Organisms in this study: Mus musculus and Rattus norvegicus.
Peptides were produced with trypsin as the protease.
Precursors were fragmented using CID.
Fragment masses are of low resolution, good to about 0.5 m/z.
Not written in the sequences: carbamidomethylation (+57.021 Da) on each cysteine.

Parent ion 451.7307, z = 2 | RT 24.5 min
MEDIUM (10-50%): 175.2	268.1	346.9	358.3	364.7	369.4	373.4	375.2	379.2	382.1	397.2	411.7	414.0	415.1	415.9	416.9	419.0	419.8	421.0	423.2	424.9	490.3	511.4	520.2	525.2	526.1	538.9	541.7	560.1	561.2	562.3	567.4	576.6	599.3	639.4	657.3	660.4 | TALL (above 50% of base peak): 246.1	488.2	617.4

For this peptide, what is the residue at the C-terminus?
Arginine, R.

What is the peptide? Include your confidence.
(+27.99)-EKELEAR [85%]

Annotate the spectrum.
175.2 (y1); 246.1 (y2); 268.1 (b2-H2O); 373.4 (y6 2+); 375.2 (y3); 397.2 (b3-H2O); 415.1 (b3); 488.2 (y4); 599.3 (y5-H2O); 617.4 (y5); 657.3 (b5)

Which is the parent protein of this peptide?
Flotillin-1 (Flot1, O08917, Mus musculus), residues 276 to 282; the same sequence is also encoded elsewhere (other genes: 2).

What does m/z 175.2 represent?
m/z 175.2, ion y1, the last residue (R), charge 1+.

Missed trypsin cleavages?
1, on the C-terminal side of K2.